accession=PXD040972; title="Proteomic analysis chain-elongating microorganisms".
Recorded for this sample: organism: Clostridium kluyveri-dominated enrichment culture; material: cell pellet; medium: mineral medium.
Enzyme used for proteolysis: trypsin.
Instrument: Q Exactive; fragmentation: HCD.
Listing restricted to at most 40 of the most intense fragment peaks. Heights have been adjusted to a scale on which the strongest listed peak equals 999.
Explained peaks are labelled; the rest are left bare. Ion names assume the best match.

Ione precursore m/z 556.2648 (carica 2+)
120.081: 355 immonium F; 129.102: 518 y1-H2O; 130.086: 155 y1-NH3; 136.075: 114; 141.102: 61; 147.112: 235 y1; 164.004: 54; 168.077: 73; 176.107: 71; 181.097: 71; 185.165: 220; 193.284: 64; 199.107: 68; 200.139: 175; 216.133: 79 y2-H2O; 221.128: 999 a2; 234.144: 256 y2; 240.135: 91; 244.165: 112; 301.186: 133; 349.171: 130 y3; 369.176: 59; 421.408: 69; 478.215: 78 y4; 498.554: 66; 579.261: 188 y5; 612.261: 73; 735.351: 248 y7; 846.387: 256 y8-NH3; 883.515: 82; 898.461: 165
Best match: TFQGVTEDSK
Match probability: 99%
Modified residues: none; Molecular formula: C47H74N12O19; Cleavages seen: 6 of 9; Stretches of unproven order: T1-Q3, G4-V5